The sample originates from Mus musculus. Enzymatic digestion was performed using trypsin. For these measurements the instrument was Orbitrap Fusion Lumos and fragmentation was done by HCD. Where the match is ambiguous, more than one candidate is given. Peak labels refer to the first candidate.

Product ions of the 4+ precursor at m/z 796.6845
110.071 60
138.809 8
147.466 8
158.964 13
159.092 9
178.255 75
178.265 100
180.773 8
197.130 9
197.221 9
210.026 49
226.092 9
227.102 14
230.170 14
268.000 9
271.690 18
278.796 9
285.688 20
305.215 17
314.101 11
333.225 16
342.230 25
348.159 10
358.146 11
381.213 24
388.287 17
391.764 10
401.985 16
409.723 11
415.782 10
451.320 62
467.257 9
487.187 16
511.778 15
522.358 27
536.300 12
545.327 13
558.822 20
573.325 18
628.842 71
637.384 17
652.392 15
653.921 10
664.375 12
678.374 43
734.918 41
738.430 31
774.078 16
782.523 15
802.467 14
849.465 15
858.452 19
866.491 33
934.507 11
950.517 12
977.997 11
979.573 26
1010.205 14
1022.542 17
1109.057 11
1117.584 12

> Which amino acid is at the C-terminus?
Lysine, i.e. K.

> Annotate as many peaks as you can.
451.32 → y(1)
522.36 → y(2)
637.38 → y(3)
738.43 → y(4)
866.49 → y(5)
979.57 → y(6)
558.82 → y(7)^2+
858.45 → y(12)^2+
285.69 → b(2)^2+
342.23 → b(3)^2+
782.52 → b(4)
391.76 → b(4)^2+
536.30 → b(6)^2+
628.84 → b(8)^2+
678.37 → b(9)^2+
734.92 → b(10)^2+
849.47 → y(5)-NH3
333.23 → b(3)-H2O^2+
227.10 → PE internal
358.15 → PEM internal
487.19 → PEME internal
110.07 → immonium H
305.22 → whole tag

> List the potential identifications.
1. HK(+304.21)LVC(+57.02)EGQVLPEMEIHLQTDAK(+304.21): almost certain

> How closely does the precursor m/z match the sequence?
Calculated m/z: 796.6842; error: +0.4 ppm.

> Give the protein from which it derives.
Heat shock protein 75 kDa, mitochondrial (Trap1, Q9CQN1), residues 131 to 152.

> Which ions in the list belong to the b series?
b2, b3, b4, b6, b8, b9 and b10.

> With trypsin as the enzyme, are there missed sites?
The number of missed sites is 1: after K2.